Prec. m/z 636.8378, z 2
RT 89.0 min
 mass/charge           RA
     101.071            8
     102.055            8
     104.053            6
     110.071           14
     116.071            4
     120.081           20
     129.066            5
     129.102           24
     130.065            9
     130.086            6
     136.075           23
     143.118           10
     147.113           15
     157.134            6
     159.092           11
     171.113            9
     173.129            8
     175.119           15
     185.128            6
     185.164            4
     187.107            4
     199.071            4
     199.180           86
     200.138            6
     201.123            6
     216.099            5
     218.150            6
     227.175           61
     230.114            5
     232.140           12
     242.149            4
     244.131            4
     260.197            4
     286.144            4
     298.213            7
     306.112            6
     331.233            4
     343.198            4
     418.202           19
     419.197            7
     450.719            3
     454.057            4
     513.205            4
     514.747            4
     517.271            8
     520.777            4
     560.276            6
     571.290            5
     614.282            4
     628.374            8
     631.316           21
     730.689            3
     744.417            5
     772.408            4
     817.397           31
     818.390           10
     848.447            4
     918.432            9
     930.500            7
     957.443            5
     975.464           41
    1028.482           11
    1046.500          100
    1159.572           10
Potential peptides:
#1 ILAGTWNVGEGR (very strong, 99%)
PTMs: none | Molecular formula: C56H89N17O17 | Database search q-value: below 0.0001 | Neutral mass: 1271.661 Da | Residues the ladder does not order: G9-E10
Assigned peaks:
ion	m/z
int AG-CO	101.071
imm. E	102.055
int AG	129.066
int LA-CO	157.134
imm. W	159.092
y1	175.119
int LA	185.128
a2	199.180
b2	227.175
int AGT	230.114
y2	232.140
int LAG	242.149
b3	298.213
int LAGT	343.198
y4	418.202
y8-H2O(2+)	450.719
y10-H2O(2+)	514.747
y5	517.271
y11-H2O(2+)	571.290
y6-NH3	614.282
y6	631.316
y7	817.397
y8	918.432
y9-H2O	957.443
y9	975.464
y10-H2O	1028.482
y10	1046.500
y11	1159.572

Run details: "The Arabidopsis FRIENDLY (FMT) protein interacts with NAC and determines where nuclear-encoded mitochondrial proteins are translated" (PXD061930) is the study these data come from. The sample was sourced from Arabidopsis thaliana. Experimental condition: material: seedlings; time: 8 days growth, 6 h biotin labelling; medium: liquid medium; extract: streptavidin-purified biotinylated proteins, on-bead trypsin digest. Digestion enzyme: trypsin. Acquisition was done on Q Exactive Plus.